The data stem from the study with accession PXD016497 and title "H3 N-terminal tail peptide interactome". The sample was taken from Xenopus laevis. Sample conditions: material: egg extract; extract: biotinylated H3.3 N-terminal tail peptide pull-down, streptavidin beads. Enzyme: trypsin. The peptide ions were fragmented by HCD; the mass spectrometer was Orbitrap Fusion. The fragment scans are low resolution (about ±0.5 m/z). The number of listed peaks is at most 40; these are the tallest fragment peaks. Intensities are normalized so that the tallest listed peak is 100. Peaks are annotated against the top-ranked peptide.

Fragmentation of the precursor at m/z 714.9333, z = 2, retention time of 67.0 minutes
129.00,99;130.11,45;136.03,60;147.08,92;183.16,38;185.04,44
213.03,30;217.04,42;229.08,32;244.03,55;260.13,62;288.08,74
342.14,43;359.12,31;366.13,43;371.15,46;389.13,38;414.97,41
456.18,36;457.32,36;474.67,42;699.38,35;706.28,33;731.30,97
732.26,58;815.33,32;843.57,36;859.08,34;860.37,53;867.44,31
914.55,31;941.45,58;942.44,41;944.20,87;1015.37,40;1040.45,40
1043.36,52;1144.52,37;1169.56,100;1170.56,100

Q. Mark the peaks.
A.
* 129.00 = a1
* 147.08 = y1
* 244.03 = b2
* 260.13 = y2
* 389.13 = y3
* 456.18 = b4
* 731.30 = b6
* 732.26 = b6 isotope
* 941.45 = b8
* 942.44 = b8 isotope
* 1040.45 = b9
* 1169.56 = b10

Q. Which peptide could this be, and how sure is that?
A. RSLVFQPLVELK (firm)

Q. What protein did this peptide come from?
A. ATP-dependent 6-phosphofructokinase (pfkm.S, Q6DD69), residues 744 to 755; it is shared, with other genes numbering 3.

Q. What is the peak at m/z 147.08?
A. m/z 147.08 = y1; the last residue (K), charge 1+.

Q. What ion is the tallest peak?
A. The peak at m/z 1169.56 is b10: the first 10 residues (RSLVFQPLVE), charge 1+.